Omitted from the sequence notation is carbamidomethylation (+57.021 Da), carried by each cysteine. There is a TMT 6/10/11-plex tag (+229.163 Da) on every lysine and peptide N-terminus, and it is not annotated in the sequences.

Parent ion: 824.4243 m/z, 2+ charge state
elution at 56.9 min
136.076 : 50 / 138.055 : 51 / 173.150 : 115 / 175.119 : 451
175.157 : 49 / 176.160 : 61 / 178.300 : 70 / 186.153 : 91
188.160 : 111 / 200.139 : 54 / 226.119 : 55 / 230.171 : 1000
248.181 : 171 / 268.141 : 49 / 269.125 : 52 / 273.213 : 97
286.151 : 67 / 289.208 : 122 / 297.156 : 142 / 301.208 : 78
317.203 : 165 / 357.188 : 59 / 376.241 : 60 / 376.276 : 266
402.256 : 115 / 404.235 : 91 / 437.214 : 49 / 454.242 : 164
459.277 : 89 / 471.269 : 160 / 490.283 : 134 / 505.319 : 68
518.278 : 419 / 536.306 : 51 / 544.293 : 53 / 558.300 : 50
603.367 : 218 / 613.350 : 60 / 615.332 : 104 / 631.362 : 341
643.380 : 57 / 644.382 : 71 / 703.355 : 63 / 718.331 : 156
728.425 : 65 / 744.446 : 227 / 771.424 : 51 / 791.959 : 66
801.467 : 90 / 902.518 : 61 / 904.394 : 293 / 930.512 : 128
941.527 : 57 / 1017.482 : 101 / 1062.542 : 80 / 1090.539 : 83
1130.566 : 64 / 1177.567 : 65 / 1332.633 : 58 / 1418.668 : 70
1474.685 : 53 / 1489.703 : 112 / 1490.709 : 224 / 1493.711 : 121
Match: SSNLLGECSPAQR (0.99)
Chemical formula: C64[13C]4H115N20[15N]O24S; Calculated mass: 1646.8249 Da; Source protein: Nuclear pore membrane glycoprotein 210 (Nup210, Q9QY81); Organism: Mus musculus; Order taken from the database: P10-Q12
Matched peaks:
230.17,whole tag
175.12,y1
518.28,b3
631.36,b4
904.39,y8
744.45,b5
603.37,a4
317.20,b1
454.24,y4-17
471.27,y4
718.33,y6
297.16,int(PAQ)
490.28,a3
930.51,b7
289.21,a1
1017.48,y9
404.24,b2
801.47,b6
1090.54,b8
1062.54,a8
286.15,y2-17
1177.57,b9
1130.57,y10
902.52,a7
613.35,b4-18
376.24,a2
357.19,y3-17
558.30,y5

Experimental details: The sample was prepared from Mus musculus. Sample conditions: material: spinal cord, Triton X-100 insoluble fraction; extract: 0.5% Triton X-100 insoluble fraction. The peptides result from digestion with trypsin. Instrument for these spectra: Orbitrap Fusion Lumos.